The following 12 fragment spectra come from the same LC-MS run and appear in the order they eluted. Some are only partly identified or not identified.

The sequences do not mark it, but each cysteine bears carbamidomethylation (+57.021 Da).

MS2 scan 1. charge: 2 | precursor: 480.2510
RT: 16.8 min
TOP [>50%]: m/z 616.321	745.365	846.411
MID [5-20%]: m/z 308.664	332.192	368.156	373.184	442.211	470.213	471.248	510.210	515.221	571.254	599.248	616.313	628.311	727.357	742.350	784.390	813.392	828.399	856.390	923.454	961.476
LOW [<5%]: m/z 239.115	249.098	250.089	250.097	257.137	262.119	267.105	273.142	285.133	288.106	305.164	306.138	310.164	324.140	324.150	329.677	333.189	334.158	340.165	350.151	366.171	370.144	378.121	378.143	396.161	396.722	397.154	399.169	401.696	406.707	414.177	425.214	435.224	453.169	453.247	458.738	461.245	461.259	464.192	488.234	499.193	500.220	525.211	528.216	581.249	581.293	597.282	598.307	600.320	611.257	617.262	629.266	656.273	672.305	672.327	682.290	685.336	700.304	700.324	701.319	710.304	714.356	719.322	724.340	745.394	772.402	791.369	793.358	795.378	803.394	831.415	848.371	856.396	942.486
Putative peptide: LTEHFGGAK
Confidence in the match: almost certain
Other contenders: none close
Protein match: Tryptophan synthase beta chain (trpB, P12290)
Location: 76-84
Precursor neutral mass: 958.487 Da
Annotation: y8 = 846.411, y6 = 616.321, y7 = 745.365, y7-H2O = 727.357, y8-H2O = 828.399, y4 = 332.192, int(TEH) = 368.156, y6 2+ = 308.664, b8 = 813.392, b7 = 742.350, y7 2+ = 373.184, b5 = 628.311, prec-H2O 2+ = 471.248, int(HF) = 285.133, int(FGG) = 262.119, int(EHF) = 414.177, b6 = 685.336, a7 = 714.356, b8-H2O = 795.378, b7-H2O = 724.340

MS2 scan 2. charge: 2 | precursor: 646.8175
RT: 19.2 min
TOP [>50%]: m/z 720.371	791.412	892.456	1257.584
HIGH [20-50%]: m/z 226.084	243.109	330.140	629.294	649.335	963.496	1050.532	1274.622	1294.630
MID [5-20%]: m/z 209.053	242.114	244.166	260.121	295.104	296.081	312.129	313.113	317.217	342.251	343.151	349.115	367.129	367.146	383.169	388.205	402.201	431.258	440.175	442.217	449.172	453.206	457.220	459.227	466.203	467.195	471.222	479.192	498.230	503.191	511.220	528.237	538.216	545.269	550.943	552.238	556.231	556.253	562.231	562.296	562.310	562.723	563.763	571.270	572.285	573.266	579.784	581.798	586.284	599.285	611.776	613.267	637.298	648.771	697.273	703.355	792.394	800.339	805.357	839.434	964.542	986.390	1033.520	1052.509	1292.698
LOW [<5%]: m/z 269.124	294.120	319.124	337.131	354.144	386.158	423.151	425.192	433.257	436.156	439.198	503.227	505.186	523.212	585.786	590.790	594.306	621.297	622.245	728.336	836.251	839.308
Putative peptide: NQSATAASMNAVK
Confidence in the match: almost certain
Other contenders: none close
Protein match: Flagellin FljK (fljK, P18913)
Location: 54-66
Precursor neutral mass: 1291.620 Da
Annotation: y9 = 892.456, y7 = 720.371, y8 = 791.412, y6 = 649.335, y11 = 1050.532, y10 = 963.496, b2 = 243.109, b3 = 330.140, b2-NH3 = 226.084, b4-H2O = 383.169, y4 = 431.258, b3-H2O = 312.129, b3-NH3 = 313.113, b6 = 573.266, y3 = 317.217, y7-NH3 = 703.355, y5 = 562.296, y5-NH3 = 545.269, b6-NH3 = 556.231

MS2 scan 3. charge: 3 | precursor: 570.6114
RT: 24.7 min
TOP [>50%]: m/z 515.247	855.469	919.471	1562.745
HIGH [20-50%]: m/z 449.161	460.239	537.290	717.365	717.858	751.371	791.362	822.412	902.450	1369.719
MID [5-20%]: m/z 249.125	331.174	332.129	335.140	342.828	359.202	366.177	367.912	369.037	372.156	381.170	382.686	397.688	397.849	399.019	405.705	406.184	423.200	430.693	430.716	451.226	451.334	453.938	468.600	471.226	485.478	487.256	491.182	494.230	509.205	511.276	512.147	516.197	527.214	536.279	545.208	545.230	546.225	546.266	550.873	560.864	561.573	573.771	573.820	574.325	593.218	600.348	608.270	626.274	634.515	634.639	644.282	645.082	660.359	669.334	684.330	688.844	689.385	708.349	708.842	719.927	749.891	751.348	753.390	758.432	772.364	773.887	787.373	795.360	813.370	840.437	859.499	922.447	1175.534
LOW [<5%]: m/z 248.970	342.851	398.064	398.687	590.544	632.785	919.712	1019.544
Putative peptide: FEGDDKVPASQLM[Oxidation]TR
Confidence in the match: almost certain
Other contenders: none close
Protein match: Inosine-5'-monophosphate dehydrogenase (guaB, A0A0H3C768)
Location: 140-154
Precursor neutral mass: 1708.812 Da
Annotation: y8 = 919.471, y8-CH4SO = 855.469, y14 = 1562.745, y8 2+ = 460.239, y6 = 751.371, y13 2+ = 717.365, b4 = 449.161, y8-NH3 = 902.450, b7 = 791.362, y7 = 822.412, y3-CH4SO = 359.202, y4 = 536.279, y13-NH3 2+ = 708.842, b9-H2O 2+ = 471.226, a2 = 249.125, y3 = 423.200, y12 2+ = 688.844, y10 2+ = 573.820, y8-H2O 2+ = 451.226, y5-CH4SO = 600.348, y13-H2O 2+ = 708.349

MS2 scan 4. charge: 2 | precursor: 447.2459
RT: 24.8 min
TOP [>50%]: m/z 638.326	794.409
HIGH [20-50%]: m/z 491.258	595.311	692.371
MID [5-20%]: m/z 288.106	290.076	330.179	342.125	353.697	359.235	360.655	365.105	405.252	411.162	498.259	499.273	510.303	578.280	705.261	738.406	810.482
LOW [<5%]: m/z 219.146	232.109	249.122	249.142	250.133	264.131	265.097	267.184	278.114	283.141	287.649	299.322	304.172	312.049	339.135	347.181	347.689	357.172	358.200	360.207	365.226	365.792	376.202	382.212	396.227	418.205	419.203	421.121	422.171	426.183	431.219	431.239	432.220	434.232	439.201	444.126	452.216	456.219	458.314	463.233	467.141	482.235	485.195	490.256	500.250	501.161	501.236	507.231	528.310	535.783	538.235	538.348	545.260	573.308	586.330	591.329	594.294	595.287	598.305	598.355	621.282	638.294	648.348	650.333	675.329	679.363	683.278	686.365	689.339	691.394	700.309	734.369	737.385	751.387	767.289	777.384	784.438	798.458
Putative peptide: VGVFGSTAR
Confidence in the match: almost certain
Other contenders: none close
Protein match: Nucleotidyltransferase (CCNA_03176, A0A0H3CCG7)
Location: 25-33
Precursor neutral mass: 892.477 Da
Annotation: y6 = 638.326, y8 = 794.409, y5 = 491.258, y3-NH3 = 330.179, y4 = 434.232, y7 = 737.385, b7 = 648.348, y8-NH3 = 777.384

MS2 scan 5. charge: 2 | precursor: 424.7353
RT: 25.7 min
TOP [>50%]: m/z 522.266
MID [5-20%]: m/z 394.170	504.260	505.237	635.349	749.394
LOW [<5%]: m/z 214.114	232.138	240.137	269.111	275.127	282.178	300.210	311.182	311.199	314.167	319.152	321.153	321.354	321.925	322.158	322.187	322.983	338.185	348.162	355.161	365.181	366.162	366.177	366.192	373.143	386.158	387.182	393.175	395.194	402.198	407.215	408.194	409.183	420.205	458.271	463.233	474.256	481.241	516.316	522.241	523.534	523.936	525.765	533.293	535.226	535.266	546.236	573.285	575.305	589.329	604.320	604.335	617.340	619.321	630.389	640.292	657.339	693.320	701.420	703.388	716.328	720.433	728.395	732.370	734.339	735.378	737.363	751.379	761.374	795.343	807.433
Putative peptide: VNIPSYR
Confidence in the match: almost certain
Other contenders: none close
Protein match: Small ribosomal subunit protein uS4 (rpsD, B8H053)
Location: 128-134
Precursor neutral mass: 847.456 Da
Annotation: y4 = 522.266, y4-NH3 = 505.237, y6 = 749.394, y4-H2O = 504.260, y5 = 635.349, y6-H2O 2+ = 366.192, y5-H2O = 617.340, y2 = 338.185, y2-NH3 = 321.153, y6-NH3 = 732.370

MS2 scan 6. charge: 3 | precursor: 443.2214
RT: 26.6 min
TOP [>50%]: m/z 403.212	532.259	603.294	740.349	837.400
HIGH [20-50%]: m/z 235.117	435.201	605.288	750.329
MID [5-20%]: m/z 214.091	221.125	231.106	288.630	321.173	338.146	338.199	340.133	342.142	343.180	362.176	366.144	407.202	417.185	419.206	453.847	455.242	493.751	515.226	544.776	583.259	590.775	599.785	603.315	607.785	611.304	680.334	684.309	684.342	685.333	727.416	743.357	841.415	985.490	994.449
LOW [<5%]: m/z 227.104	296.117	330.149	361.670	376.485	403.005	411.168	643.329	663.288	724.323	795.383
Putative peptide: IETFPHAEPMR
Confidence in the match: almost certain
Other contenders: none close
Protein match: Exopolyphosphatase GppA (CCNA_01686, A0A0H3C8J7)
Location: 227-237
Precursor neutral mass: 1326.642 Da
Annotation: y6 = 740.349, y5 = 603.294, y3 = 403.212, y7 = 837.400, y4 = 532.259, int(PH) = 235.117, int(PHAE) = 435.201, int(HAE) = 338.146, y7 2+ = 419.206, y10 2+ = 607.785, y4-NH3 = 515.226, int(EP) = 227.104, int(PHAEPM) = 663.288, y6-H2O 2+ = 361.670

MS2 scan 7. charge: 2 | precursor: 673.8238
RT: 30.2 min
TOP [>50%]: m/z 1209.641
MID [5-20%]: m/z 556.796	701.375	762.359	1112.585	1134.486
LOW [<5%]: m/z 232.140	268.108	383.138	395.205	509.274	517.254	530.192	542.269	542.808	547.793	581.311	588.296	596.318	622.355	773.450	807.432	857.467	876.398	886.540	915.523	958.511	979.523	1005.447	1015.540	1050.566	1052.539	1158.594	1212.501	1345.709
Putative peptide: LVEENGYFYGR
Confidence in the match: highly likely
Other contenders: none close
Protein match: N-acyl-L-amino acid amidohydrolase (CCNA_03347, A0A0H3CEN1)
Location: 128-138
Precursor neutral mass: 1345.633 Da
Annotation: y9 = 1134.486, y6 = 762.359, y4 = 542.269, y7 = 876.398, y3 = 395.205, y2 = 232.140, y8 = 1005.447

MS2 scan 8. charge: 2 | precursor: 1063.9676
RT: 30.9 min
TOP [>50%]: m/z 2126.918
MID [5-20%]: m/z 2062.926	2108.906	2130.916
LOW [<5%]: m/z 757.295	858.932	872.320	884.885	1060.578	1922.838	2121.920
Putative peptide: FGHNEGDDPTM[Oxidation]TSPLMYAK
Confidence in the match: less likely
Other contenders: FGHNEGDDPTMTSPLM[Oxidation]YAK (less likely)
The fragments leave the site open.
Precursor neutral mass: 2125.921 Da
Annotation under the best match: prec = 2126.918, b8 = 872.320, y17 = 1922.838, y16-NH3 2+ = 884.885, b7 = 757.295

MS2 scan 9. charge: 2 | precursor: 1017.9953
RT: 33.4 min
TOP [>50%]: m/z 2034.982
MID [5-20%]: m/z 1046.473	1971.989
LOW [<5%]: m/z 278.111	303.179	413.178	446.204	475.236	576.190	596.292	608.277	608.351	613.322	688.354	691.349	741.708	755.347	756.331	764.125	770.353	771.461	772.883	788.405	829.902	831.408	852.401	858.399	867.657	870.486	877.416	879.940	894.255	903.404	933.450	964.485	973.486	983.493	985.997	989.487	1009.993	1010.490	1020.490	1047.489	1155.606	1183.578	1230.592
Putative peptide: YNVNGGSIAIGHPFGM[Oxidation]TGAR
Confidence in the match: highly likely
Other contenders: none close
Protein match: acetyl-CoA C-acyltransferase (CCNA_03575, A0A0H3CFB3)
Location: 340-359
Precursor neutral mass: 2033.976 Da
Annotation: y10 = 1046.473, y8 = 852.401, y3 = 303.179, y8-CH4SO = 788.405, y17 2+ = 829.902, y12 = 1230.592, y7 = 755.347, b10 = 989.487, y16 2+ = 772.883, b2 = 278.111, y6 = 608.277, b12 = 1183.578, b9-H2O = 858.399, y7-CH4SO = 691.349

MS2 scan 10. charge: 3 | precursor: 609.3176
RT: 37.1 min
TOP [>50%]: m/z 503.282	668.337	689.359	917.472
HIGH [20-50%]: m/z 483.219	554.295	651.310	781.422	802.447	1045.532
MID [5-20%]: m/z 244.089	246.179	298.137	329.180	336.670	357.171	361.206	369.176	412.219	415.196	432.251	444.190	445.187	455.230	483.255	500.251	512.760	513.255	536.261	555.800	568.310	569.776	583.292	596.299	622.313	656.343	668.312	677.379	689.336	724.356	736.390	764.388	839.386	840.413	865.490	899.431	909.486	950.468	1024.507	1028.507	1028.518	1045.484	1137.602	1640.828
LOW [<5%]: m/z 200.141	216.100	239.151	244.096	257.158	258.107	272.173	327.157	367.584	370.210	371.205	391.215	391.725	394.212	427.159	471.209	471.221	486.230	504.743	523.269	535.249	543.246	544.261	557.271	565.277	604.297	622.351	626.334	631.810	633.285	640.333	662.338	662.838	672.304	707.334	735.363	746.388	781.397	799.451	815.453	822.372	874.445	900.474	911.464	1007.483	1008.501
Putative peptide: GKPEAANIQDLWAADVK
Confidence in the match: almost certain
Other contenders: none close
Protein match: Xaa-pro dipeptidyl-peptidase (CCNA_02237, A0A0H3CBJ5)
Location: 57-73
Precursor neutral mass: 1824.931 Da
Annotation: y6 = 689.359, y5 = 503.282, b7 = 668.337, y8 = 917.472, b8 = 781.422, b7-NH3 = 651.310, y7 = 802.447, b6 = 554.295, y9 = 1045.532, int(PEAAN) = 483.219, y15 = 1640.828, b10 = 1024.507, y3 = 361.206, b10 2+ = 512.760, y9-NH3 = 1028.507, b4 = 412.219, y4 = 432.251, y6-NH3 2+ = 336.670, b8-NH3 = 764.388, int(PEAA) = 369.176, b13-NH3 2+ = 689.336, int(DLW) = 415.196, b11 = 1137.602, b5 = 483.255, b16 2+ = 840.413, y2 = 246.179, int(WAAD) = 444.190, b9 = 909.486, y9 2+ = 523.269, int(AANI) = 370.210, b8 2+ = 391.215, int(AAD) = 258.107, int(LWA) = 371.205, int(NIQD) = 471.221, b4-H2O = 394.212, b12 2+ 13C = 662.838, b10-NH3 = 1007.483, b12 2+ = 662.338

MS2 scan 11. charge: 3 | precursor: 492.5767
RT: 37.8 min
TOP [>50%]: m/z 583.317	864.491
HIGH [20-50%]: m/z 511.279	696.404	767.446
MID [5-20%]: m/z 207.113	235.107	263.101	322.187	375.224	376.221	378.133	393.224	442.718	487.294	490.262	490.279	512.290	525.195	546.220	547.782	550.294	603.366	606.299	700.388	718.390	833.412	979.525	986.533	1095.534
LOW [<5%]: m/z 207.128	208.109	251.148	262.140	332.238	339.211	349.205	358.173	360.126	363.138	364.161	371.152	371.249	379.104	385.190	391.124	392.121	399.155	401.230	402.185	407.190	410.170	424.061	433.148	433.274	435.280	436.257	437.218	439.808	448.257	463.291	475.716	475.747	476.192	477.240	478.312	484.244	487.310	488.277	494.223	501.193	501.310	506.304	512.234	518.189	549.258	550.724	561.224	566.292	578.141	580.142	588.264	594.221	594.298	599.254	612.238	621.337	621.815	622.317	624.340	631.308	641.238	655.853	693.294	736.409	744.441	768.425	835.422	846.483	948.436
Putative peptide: SFFDDPALAHLDK
Confidence in the match: almost certain
Other contenders: none close
Protein match: TetR-family transcriptional regulator (CCNA_03296, A0A0H3CCR9)
Location: 147-159
Precursor neutral mass: 1474.708 Da
Annotation: y8 = 864.491, y5 = 583.317, y7 = 767.446, y6 = 696.404, int(PALAHL) = 603.366, a2 = 207.113, int(FD) = 263.101, int(LAH) = 322.187, y4 = 512.290, y9 = 979.525, b2 = 235.107, y3 = 375.224, y9 2+ = 490.262, y10 2+ = 547.782, int(PALAH) = 490.279, int(FFDD) = 525.195, int(ALAH) = 393.224, int(HL) = 251.148, y8-H2O = 846.483, b5 = 612.238, int(DDPA) = 399.155, b3-H2O = 364.161, y5-NH3 = 566.292, int(FFD) = 410.170, y2 = 262.140, b5-H2O = 594.221

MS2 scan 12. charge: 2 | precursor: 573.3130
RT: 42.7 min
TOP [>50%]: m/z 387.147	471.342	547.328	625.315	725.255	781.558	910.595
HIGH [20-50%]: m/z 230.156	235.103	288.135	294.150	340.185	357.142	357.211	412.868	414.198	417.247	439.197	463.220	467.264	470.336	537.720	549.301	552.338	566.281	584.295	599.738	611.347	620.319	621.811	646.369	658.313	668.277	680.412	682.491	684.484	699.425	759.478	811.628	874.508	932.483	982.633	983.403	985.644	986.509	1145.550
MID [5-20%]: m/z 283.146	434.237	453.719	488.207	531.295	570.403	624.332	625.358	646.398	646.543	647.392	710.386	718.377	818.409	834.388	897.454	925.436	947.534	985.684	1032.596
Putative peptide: DGVDLVLTWK
Confidence in the match: highly likely
Other contenders: none close
Protein match: Aminopeptidase N (CCNA_02281, A0A0H3C9F4)
Location: 499-508
Precursor neutral mass: 1144.611 Da
Annotation: y4 = 547.328, b4 = 387.147, y7 = 874.508, y6 = 759.478, y5 = 646.398, y3 = 434.237

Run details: Sampled organism(s): Caulobacter vibrioides NA1000. Conditions of this sample: strain: NA1000; material: whole cells. enzyme=trypsin. Measurements were performed with timsTOF Pro as the instrument.